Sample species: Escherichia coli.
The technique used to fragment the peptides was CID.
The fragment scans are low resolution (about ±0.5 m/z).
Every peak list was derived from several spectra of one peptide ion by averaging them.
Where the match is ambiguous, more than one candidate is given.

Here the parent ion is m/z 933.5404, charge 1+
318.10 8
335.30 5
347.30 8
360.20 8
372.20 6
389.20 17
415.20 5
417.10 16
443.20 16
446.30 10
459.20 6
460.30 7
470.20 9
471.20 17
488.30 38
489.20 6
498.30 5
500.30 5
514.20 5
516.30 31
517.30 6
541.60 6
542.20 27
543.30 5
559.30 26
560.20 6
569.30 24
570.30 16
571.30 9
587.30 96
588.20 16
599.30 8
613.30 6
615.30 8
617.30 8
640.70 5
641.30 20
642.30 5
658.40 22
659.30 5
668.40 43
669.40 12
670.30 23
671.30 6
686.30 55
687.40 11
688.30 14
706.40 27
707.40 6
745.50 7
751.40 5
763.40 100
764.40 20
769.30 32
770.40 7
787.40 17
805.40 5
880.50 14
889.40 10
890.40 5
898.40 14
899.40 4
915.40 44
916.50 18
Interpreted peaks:
- y(3) +VTK, 347.30
- y(4) +V, 446.30
- y(6) +PY, 706.40
- y(7) +G, 763.40
- b(5), 488.30
- b(6) +V, 587.30
- b(7) +V, 686.30
- b(8) +T, 787.40
- y(6)-H2O, 688.30
- b(5)-H2O, 470.20
- b(6)-H2O, 569.30
- b(7)-H2O, 668.40
- b(8)-H2O, 769.30
- a(6), 559.30
- a(7), 658.40
- precursor-H2O, 915.40
- b(5) 13C, 489.20
- b(6) 13C, 588.20
- b(7)-H2O 13C, 669.40
- b(7) 13C, 687.40
- y(6) 13C, 707.40
- y(7) 13C, 764.40
- b(8)-H2O 13C, 770.40
Shortlist:
1. AVGPYVVTK | 0.99
Modified residues: none
Chemical formula: C44H72N10O12
Theoretical neutral mass: 932.5331 Da
Intensity explained: 61%
From protein: 3-oxoacyl-[acyl-carrier-protein] synthase 1 (fabB, P0A953)
Protein positions: 128-136
Species: Escherichia coli